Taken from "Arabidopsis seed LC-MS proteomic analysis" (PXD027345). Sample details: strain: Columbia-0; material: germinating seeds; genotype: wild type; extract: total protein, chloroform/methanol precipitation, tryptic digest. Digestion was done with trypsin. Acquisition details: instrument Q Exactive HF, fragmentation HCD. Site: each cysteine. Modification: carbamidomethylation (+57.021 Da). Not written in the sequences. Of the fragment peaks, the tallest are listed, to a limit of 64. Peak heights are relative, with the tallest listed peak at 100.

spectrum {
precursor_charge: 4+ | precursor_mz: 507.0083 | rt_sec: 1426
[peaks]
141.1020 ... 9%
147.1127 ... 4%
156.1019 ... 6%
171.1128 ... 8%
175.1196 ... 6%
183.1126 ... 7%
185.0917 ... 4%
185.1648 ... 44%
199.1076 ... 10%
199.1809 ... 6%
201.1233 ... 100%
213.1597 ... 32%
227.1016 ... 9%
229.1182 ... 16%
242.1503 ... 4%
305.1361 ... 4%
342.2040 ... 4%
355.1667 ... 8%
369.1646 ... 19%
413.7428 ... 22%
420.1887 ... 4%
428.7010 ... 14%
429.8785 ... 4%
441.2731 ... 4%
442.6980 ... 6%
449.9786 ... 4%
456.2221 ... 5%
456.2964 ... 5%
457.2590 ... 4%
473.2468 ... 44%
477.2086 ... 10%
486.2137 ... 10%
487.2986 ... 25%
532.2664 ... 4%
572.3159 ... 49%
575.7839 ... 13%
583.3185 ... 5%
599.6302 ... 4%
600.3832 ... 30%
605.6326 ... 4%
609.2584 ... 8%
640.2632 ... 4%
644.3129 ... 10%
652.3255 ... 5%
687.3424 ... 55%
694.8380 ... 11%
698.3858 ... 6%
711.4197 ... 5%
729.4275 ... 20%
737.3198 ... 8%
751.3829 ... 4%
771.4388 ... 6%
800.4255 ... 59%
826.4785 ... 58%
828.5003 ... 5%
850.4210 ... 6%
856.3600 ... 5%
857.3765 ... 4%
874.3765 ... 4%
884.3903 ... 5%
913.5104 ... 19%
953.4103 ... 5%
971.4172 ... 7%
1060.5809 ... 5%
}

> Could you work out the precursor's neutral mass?
The calculation (m/z − 1.00728) × 4 returns 2024.004 Da.

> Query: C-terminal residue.
The residue is lysine (K).

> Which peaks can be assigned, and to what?
y1 +K (147.1127); y4 +SRP (487.2986); y5 +L (600.3832); y6 +E (729.4275); y7 +P (826.4785); y7++ (413.7428); y8 +S (913.5104); y8++ (457.2590); y9 +F (1060.5809); y15++ (850.4210); y16+++ +P (599.6302); y16++++ (449.9786); b2 +DL (229.1182); y6-H2O (711.4197); a2 (201.1233); int. PELSR (583.3185); int. PTGTHD (609.2584)

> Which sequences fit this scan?
DLPTGTHDQFSPELSRPK
Confidence: 0.99